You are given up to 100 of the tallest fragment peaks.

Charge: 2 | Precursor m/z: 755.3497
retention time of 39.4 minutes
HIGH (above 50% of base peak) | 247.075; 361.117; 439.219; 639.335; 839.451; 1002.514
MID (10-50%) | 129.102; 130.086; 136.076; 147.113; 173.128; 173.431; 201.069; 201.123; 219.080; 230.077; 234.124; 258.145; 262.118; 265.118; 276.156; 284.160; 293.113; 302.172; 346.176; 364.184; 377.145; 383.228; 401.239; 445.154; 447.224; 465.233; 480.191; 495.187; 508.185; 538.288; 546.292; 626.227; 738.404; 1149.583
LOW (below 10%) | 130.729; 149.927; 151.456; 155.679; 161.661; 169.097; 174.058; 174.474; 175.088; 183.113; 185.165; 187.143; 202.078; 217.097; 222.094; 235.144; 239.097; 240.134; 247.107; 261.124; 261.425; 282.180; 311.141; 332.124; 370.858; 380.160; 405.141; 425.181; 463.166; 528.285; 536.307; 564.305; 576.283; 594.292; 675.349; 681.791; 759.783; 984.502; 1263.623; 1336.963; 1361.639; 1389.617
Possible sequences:
#1 MDNFYTVTVYEK 0.99
Mods: none
Precursor error: -0.6 ppm
Intensity explained: 75%
Backbone bonds with an ion: 10 of 11
Assigned peaks: 129.102 y1-H2O, 130.086 y1-NH3, 136.076 imm(Y), 147.113 y1, 173.128 int TV-CO, 183.113 int TV-H2O, 201.123 int TV, 219.080 a2, 230.077 int DN, 234.124 int NF-CO, 247.075 b2, 247.107 int YT-H2O, 258.145 y2-H2O, 262.118 int NF, 265.118 int YT, 276.156 y2, 284.160 int TVT-H2O, 293.113 int YE, 302.172 int TVT, 311.141 int FY, 346.176 int YTV-H2O, 361.117 b3, 364.184 int YTV, 377.145 int DNF, 401.239 int TVTV, 425.181 int NFY, 439.219 y3, 465.233 int YTVT, 480.191 a4, 508.185 b4, 538.288 y4, 639.335 y5, 738.404 y6, 839.451 y7, 984.502 y8-H2O, 1002.514 y8, 1149.583 y9, 1263.623 y10

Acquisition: The sample was digested using trypsin. Precursors were fragmented using HCD; instrument: Orbitrap Fusion.